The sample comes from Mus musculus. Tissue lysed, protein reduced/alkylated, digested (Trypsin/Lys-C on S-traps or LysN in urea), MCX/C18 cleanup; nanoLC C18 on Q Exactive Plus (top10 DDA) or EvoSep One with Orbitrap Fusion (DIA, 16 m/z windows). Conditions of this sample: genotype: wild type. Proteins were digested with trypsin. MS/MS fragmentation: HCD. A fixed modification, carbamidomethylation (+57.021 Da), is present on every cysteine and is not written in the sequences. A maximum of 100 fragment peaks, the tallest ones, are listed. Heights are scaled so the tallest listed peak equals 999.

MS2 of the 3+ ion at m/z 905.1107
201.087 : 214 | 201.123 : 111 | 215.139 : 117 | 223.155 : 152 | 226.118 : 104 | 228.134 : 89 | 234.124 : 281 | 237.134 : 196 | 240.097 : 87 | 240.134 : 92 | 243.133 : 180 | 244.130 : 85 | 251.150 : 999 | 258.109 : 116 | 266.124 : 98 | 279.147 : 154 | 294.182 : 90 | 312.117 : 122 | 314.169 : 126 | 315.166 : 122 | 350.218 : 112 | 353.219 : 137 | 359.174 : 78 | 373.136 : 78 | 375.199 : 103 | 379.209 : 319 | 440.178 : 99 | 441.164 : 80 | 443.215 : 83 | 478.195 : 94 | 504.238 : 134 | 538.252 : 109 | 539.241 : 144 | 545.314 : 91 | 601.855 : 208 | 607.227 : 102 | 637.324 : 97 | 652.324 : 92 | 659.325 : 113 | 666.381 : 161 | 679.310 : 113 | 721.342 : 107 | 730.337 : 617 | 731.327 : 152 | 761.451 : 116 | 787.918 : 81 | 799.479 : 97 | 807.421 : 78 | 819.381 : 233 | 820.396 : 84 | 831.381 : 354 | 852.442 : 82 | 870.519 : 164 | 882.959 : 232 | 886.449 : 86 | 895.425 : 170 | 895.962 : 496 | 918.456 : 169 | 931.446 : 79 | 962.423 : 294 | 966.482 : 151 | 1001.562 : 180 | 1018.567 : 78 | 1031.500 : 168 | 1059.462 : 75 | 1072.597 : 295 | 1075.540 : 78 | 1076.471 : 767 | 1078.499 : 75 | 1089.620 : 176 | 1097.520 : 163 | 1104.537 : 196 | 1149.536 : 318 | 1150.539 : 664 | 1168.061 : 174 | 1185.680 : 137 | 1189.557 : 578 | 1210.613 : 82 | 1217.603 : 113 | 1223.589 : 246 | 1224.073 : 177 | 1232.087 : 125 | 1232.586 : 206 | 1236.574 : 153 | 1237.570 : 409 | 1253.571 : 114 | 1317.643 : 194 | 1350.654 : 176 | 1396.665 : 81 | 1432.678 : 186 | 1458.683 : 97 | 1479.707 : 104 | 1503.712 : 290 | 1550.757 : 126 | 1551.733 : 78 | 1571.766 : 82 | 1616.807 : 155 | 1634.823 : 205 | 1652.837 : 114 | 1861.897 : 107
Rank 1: IHQCISINMLADKLNMTPEEAER
Posterior probability: 0.99
Chemical formula: C113H189N33O38S3 | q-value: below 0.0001 | Protein: Eukaryotic translation initiation factor 3 subunit E (Eif3e, P60229)
Assignments:
- internal EA, 201.087
- internal IS, 201.123
- a(2), 223.155
- internal IN, 228.134
- internal DK, 244.130
- b(2), 251.150
- internal HQ, 266.124
- internal SIN, 315.166
- internal INM, 359.174
- y(3), 375.199
- b(3), 379.209
- y(4), 504.238
- b(4), 539.241
- b(5), 652.324
- y(11)++, 659.325
- b(6)-H2O, 721.342
- y(6), 730.337
- y(7), 831.381
- b(7), 852.442
- y(16)++, 931.446
- y(8), 962.423
- b(8), 966.482
- y(18)++, 1031.500
- y(9), 1076.471
- b(9), 1097.520
- y(20)++, 1168.061
- y(10), 1189.557
- b(10), 1210.613
- y(21)-NH3++, 1223.589
- y(21)++, 1232.087
- y(21)++ M+1, 1232.586
- y(11), 1317.643
- b(12), 1396.665
- y(12), 1432.678
- y(13), 1503.712
- y(14), 1616.807
- y(16), 1861.897